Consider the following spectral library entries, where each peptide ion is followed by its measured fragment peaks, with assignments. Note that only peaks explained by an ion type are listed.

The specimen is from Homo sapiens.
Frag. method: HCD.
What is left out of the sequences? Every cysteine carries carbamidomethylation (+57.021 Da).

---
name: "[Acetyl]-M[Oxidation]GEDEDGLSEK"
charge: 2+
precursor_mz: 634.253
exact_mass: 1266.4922
mass: [129.102, 130.086, 147.113, 159.077, 162.059, 187.072, 190.054, 245.078, 247.074, 258.146, 276.156, 302.099, 363.188, 431.143, 476.273, 533.294, 648.322, 759.359, 777.365, 874.383, 892.392, 1060.449, 1078.454]
relInt: [5, 9, 16, 17, 12, 69, 90, 12, 7, 4, 9, 25, 70, 12, 4, 38, 34, 4, 26, 10, 100, 5, 99]
label: ["y1-H2O", "y1-NH3", "y1", "int GE-CO", "a1", "int GE", "b1", "int ED", "b2", "y2-H2O", "y2", "int GED", "y3", "int GEDE", "y4", "y5", "y6", "y7-H2O", "y7", "y8-H2O", "y8", "y10-H2O", "y10"]
Certainty: high, 99%